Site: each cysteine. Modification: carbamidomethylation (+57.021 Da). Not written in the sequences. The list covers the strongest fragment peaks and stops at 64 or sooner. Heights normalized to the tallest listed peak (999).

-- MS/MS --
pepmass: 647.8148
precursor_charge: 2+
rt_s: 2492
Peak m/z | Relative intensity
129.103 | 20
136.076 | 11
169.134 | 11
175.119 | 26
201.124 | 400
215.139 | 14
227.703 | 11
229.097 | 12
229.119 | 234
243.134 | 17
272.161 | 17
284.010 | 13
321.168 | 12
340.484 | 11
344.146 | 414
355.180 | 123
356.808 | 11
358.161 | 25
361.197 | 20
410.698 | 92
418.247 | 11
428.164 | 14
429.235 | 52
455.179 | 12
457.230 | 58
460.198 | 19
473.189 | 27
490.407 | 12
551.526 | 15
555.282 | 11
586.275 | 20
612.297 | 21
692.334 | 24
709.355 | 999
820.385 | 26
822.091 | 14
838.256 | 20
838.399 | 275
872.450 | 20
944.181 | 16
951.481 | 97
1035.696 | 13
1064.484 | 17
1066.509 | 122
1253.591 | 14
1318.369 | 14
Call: DLDIEPGGHWR
Confidence: 0.99
Modified residues: none
Chemical formula: C57H83N17O18
Theoretical neutral mass: 1293.6102 Da
Source protein: Beta-1,4-galactosyltransferase 6 (B4GALT6, Q9UBX8)
Residues whose order the peaks leave open: D1-L2, G8-H9
Annotated peaks:
* 175.119 = y(1)
* 201.124 = a(2)
* 215.139 = int. IE-CO
* 229.119 = b(2)
* 243.134 = int. IE
* 344.146 = b(3)
* 355.180 = y(6) 2+
* 358.161 = int. DIE
* 361.197 = y(2)
* 410.698 = y(7)-H2O 2+
* 429.235 = a(4)
* 457.230 = b(4)
* 555.282 = y(4)
* 586.275 = b(5)
* 612.297 = y(5)
* 692.334 = y(6)-NH3
* 709.355 = y(6)
* 820.385 = y(7)-H2O
* 838.399 = y(7)
* 951.481 = y(8)
* 1066.509 = y(9)

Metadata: The sample was prepared from Homo sapiens. Protease used: trypsin. Fragmentation mode: HCD.